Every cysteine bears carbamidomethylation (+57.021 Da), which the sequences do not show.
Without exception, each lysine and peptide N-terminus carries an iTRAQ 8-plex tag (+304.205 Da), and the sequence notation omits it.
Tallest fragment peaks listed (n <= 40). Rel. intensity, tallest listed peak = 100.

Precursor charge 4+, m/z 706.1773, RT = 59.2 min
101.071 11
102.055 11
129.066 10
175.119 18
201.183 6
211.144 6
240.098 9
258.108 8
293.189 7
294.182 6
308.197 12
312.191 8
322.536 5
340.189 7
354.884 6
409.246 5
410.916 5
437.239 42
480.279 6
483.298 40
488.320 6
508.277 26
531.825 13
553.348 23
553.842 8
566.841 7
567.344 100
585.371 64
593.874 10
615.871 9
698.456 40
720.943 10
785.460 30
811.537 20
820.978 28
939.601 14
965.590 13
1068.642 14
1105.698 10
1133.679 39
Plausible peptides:
1. NKNPAPPLEAIEQILPTLVR (fairly high)
PTMs: only the fixed ones
Calculated monoisotopic mass: 2820.6687 Da
Mass error: +4.0 ppm
Backbone bonds with an ion: 14 of 19
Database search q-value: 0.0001
Observed mass: 2820.680 Da
Order not fixed by the main ion series: N1-N3, P7-L8, T17-V19
Fragment matches:
101.071: imm(Q)
102.055: imm(E)
175.119: y1
211.144: int PL
240.098: int EQ-18
258.108: int EQ
293.189: y5^2
294.182: int LPT-18
308.197: int PPL
312.191: int LPT
437.239: int PPLE
483.298: b3^2
488.320: y4
508.277: int PPLEA
531.825: b4^2
567.344: b5^2
585.371: y5
615.871: b6^2
698.456: y6
720.943: b8^2
785.460: b9^2
811.537: y7
820.978: b10^2
939.601: y8
965.590: b3
1068.642: y9
1133.679: b5

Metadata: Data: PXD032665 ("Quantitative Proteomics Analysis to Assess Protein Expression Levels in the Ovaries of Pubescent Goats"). Sampled organism(s): Capra hircus. Experimental condition: strain: Anhui white goat; material: ovary; itraq mix: prepubertal and pubertal ovaries. The enzyme used for digestion was trypsin. The mass spectrometer used for acquisition was Q Exactive HF.